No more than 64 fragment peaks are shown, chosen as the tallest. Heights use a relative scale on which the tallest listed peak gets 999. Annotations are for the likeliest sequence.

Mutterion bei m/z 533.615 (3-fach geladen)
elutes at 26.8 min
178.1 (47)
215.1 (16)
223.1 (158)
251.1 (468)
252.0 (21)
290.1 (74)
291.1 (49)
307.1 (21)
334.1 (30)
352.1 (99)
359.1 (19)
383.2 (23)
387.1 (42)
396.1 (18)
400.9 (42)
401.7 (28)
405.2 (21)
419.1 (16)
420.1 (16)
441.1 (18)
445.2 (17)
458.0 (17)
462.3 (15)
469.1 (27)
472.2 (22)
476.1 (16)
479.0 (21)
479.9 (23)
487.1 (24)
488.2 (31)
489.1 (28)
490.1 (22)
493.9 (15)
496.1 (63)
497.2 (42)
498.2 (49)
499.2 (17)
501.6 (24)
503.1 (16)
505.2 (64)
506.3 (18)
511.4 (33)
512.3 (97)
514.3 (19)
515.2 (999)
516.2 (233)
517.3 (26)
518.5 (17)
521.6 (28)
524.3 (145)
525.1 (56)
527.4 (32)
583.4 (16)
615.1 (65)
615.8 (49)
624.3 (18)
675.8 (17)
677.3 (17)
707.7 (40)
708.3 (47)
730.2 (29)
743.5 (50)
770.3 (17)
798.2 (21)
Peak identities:
mz,ion
352.1,b4-H2O
383.2,y3
479.9,y8++
730.2,y6
743.5,y14++
Best candidate: IAGKPSSEVSM[Oxidation]IHAR, 85%
Elemental formula: C67H115N21O22S | Calculated mass: 1597.8246 Da | Intensity explained: 6% | Specificity: one end was not made by the enzyme

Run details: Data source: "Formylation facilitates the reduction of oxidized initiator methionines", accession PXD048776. This one is from Escherichia coli. Experimental condition: method: C18 nanoLC, Orbitrap Fusion Lumos, positive mode, DDA CID. Protease for the digest: trypsin. Fragmentation = CID. Fragments were measured at unit resolution, so match them within 0.5 m/z.